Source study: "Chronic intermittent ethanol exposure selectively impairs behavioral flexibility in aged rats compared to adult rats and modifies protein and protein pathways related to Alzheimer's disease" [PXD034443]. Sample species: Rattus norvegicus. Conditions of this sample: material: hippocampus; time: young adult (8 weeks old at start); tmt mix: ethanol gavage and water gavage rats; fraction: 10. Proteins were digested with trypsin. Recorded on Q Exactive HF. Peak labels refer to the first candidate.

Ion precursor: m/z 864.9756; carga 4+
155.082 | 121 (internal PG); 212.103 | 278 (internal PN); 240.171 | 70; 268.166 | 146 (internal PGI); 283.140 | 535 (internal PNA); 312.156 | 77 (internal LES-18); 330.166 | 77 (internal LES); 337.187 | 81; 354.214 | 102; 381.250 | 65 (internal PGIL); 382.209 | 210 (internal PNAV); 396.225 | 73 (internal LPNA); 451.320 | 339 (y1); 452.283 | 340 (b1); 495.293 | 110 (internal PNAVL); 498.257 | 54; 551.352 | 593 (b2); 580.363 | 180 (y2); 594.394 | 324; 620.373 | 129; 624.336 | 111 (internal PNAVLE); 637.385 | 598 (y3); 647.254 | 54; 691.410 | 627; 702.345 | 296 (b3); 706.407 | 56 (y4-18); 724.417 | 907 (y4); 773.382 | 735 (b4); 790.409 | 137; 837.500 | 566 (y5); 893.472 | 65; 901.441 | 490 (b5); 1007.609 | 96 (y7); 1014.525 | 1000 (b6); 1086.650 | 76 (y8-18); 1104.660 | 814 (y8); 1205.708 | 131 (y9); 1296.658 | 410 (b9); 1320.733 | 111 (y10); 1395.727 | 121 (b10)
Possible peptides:
#1 [+304.2071]-FVC[+47.9847]AQLPNAVLESISVIDTPGILSGEK[+304.2071] - probable, 90%
Modified residues: a TMTpro tag on the N-terminus, trioxidation on C3 and a TMTpro tag on K27; Theoretical neutral mass: 3455.8719 Da; Error: +0.4 ppm; Backbone bonds with an ion: 17 of 26; Organism: Rattus norvegicus; Precursor neutral mass: 3455.873 Da; Order not shown by the fragments: P7-A9, L11-I17, G21-I22